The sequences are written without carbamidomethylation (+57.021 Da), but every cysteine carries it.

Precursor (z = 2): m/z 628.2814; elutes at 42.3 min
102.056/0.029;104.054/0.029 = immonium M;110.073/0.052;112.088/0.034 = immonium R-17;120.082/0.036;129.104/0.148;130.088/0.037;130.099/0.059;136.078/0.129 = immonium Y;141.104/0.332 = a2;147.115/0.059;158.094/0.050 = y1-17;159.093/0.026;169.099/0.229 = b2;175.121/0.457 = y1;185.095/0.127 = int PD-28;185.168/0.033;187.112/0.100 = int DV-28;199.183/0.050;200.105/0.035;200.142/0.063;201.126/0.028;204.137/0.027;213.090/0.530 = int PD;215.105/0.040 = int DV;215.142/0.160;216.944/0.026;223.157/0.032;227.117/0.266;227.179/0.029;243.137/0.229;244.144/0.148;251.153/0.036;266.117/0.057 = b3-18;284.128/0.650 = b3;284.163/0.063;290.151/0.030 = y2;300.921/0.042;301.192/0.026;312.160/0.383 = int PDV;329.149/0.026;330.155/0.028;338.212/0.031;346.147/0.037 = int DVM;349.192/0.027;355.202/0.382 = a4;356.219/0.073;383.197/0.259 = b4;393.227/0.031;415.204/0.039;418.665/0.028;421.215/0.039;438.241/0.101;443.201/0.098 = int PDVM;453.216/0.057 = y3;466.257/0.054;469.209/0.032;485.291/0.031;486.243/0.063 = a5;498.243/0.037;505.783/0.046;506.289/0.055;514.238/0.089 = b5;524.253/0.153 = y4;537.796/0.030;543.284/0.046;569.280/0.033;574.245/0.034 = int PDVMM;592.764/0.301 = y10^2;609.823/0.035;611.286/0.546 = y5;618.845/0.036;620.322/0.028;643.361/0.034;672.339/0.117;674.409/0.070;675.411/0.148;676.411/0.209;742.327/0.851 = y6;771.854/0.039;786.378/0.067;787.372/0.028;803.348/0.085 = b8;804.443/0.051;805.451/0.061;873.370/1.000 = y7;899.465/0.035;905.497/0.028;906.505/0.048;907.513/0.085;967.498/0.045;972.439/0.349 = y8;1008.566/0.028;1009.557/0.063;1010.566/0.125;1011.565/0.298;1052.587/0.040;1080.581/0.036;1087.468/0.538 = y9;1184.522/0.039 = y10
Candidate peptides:
* APDVMMSAYDR: 0.90
Mods: none; Calculated mass: 1254.5373 Da; Precursor mass error: +8.7 ppm; Bonds covered: 10 of 10; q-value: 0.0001; Measured neutral mass: 1254.548 Da; Residues whose order the peaks leave open: none

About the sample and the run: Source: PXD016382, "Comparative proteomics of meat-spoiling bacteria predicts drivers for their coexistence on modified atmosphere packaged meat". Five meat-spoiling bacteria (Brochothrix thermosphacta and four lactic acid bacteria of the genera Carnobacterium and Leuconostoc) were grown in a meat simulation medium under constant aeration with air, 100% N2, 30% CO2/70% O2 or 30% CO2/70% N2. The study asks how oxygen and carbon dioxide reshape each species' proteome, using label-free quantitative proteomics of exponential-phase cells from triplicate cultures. Proteolytic enzyme: trypsin. Instrument used: Q Exactive HF-X. Fragmentation used: HCD.